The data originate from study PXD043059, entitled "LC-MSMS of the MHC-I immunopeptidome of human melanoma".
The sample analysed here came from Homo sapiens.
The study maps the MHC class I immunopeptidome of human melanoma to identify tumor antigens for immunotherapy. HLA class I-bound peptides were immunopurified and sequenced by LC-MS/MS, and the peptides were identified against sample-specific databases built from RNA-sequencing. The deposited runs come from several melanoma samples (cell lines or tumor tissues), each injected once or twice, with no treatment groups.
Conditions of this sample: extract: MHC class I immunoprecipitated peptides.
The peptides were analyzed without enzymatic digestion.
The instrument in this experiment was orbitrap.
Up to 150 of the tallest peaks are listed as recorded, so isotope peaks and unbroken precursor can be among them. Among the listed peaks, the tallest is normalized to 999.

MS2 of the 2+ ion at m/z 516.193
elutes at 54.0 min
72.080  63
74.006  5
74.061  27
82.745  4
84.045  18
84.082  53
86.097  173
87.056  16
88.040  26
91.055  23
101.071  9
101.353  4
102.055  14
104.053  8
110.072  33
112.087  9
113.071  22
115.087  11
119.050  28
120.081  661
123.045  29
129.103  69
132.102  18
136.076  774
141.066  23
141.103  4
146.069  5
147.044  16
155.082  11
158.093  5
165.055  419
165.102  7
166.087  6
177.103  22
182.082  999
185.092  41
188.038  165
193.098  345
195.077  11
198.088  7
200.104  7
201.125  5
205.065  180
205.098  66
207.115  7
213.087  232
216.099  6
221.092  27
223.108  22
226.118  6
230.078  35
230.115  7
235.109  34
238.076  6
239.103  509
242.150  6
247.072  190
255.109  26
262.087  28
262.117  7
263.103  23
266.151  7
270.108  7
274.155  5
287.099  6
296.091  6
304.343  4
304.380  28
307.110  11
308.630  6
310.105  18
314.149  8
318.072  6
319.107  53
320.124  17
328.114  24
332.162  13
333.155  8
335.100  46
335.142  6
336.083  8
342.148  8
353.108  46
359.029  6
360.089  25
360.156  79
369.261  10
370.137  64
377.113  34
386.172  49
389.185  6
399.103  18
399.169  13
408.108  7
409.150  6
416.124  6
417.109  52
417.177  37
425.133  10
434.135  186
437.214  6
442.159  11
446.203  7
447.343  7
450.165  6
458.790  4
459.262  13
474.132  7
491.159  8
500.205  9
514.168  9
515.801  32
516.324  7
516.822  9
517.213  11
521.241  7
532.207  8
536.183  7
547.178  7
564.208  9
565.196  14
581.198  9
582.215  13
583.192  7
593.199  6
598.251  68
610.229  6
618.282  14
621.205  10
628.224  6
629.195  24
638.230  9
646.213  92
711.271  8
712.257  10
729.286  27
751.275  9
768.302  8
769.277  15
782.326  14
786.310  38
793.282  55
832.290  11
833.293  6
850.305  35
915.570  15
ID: GM[Oxidation]NDPDFGY (almost certain)
Mods: oxidation on M2
Chemical formula: C44H58N10O17S
Protein match: Sodium/potassium-transporting ATPase subunit beta-3 (ATP1B3, P54709)
Precursor neutral mass: 1030.371 Da
Annotated peaks: 87.056 is Imm-N, 88.040 is Imm-D, 104.053 is Imm-M, 120.081 is Imm-F, 136.076 is Imm-Y, 141.066 is b2-CH4SO+, 177.103 is FG-CO internal, 182.082 is y1+, 185.092 is DP-CO internal, 205.065 is b2+, 205.098 is FG internal, 213.087 is DP internal, 221.092 is y2-H2O+, 230.078 is ND internal, 235.109 is DF-CO internal, 239.103 is y2+, 255.109 is b3-CH4SO+, 262.087 is M[Oxidation]N internal, 263.103 is DF internal, 319.107 is b3+, 320.124 is DFG internal, 328.114 is DPD internal, 360.156 is PDF internal, 370.137 is b4-CH4SO+, 377.113 is M[Oxidation]ND internal, 386.172 is y3+, 416.124 is b4-H2O+, 417.109 is b4-NH3+, 417.177 is PDFG internal, 434.135 is b4+, 442.159 is NDPD internal, 582.215 is b6-CH4SO+, 598.251 is y5+, 646.213 is b6+, 729.286 is b7-CH4SO+, 786.310 is b8-CH4SO+, 793.282 is b7+, 832.290 is b8-H2O+, 833.293 is b8-H2O+ isotope, 850.305 is b8+